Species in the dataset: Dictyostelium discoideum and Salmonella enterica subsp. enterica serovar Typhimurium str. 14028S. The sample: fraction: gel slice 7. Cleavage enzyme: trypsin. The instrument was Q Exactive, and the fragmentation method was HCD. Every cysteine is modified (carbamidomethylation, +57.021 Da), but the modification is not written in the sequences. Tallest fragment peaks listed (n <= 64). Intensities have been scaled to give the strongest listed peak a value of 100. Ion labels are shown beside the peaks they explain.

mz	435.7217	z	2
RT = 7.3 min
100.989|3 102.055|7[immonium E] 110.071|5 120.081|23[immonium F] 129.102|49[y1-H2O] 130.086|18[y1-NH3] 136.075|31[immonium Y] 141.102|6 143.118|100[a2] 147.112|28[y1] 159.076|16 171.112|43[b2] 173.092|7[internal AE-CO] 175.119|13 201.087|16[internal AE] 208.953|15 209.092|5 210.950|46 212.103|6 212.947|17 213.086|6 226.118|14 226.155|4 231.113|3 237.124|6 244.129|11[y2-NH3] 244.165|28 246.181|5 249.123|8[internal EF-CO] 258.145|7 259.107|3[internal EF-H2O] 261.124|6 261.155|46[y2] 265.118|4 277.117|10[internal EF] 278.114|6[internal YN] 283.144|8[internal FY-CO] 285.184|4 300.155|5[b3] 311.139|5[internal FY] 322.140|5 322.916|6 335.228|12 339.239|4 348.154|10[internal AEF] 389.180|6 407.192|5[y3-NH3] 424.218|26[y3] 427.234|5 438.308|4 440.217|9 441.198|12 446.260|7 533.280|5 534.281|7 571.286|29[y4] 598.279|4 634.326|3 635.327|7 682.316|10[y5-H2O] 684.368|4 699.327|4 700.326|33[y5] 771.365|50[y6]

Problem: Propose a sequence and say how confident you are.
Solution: VAEFYNK
Match confidence: 0.99

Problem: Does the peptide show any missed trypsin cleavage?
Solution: Missed cleavages: none.

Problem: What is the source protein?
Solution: Isocitrate dehydrogenase [NADP], mitochondrial (idhM, Q75JR2, Dictyostelium discoideum), residues 420 to 426.

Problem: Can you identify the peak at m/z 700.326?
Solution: At m/z 700.326: y5, corresponding to the last 5 residues (EFYNK), charge 1+.

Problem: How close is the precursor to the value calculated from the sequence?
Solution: Computed m/z 435.7214, giving +0.6 ppm error.